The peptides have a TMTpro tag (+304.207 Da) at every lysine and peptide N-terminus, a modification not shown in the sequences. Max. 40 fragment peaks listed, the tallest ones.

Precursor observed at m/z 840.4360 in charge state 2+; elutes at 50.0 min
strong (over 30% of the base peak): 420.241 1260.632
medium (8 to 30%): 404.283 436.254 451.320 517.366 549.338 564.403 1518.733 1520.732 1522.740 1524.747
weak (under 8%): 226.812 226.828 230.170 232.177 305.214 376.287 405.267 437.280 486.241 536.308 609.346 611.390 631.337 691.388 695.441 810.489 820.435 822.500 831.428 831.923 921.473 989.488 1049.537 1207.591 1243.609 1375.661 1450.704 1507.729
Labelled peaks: 691.39: y6, 820.44: y7 +E, 921.47: y8 +T, 1049.54: y9 +Q, 1260.63: y11 +PN, 420.24: b1 +D, 631.34: b3 +PN, 989.49: b6 +QTE, 1207.59: b8 +FA, 1243.61: y11-NH3, 831.43: parent-H2O++, 831.92: parent-NH3++, 305.21: whole tag
Ranking:
#1 DPNQTEFAQAVR: near certain, 99%
Molecular formula: C66[13C]7H115N19[15N]2O24; Theoretical neutral mass: 1678.8599 Da; Mass error: -1.5 ppm; Cleavages seen: 6 of 11; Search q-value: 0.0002; Observed mass: 1678.857 Da; Stretches of unproven order: P2-N3, F7-A8, Q9-R12

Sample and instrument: Enzymatic digestion was performed using trypsin. Run on Orbitrap Fusion Lumos.